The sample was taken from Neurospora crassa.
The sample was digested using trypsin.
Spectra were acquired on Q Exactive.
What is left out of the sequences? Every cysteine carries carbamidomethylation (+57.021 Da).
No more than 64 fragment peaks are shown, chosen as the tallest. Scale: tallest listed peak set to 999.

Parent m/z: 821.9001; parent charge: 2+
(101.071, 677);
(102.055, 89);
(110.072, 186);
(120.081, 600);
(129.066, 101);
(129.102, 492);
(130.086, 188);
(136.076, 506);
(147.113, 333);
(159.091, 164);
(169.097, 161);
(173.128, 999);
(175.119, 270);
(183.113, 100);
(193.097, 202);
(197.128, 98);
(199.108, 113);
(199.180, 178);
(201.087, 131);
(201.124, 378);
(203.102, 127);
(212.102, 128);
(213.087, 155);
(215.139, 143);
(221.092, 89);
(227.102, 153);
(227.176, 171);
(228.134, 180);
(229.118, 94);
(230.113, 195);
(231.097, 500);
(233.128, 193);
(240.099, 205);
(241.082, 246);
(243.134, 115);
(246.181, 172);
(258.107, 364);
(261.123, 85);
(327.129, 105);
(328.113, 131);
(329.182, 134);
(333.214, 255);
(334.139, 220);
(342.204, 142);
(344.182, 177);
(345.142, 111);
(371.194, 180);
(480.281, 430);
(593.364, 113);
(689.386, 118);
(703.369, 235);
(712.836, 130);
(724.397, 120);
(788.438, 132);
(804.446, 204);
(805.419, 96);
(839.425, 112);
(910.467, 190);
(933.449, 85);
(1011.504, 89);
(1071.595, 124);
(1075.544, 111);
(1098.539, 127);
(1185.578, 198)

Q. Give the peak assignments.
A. 173.128: a2, 101.071: imm Q, 120.081: imm F, 129.102: y1-H2O, 480.281: y4, 201.124: b2, 147.113: y1, 333.214: y3, 1185.578: y11, 910.467: y8, 130.086: y1-NH3, 246.181: y2, 329.182: b3, 712.836: y13-H2O++, 1098.539: y10, 724.397: y6, 593.364: y5, 839.425: y7, 345.142: QES internal, 327.129: QES-H2O internal, 183.113: b2-H2O, 1011.504: y9, 102.055: imm E

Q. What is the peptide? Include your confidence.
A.
  TVQESSTADMIFSVK: very high

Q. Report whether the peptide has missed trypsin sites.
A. None present.

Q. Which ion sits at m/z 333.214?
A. mz=333.214; ion=y3; description=the last 3 residues (SVK), charge 1+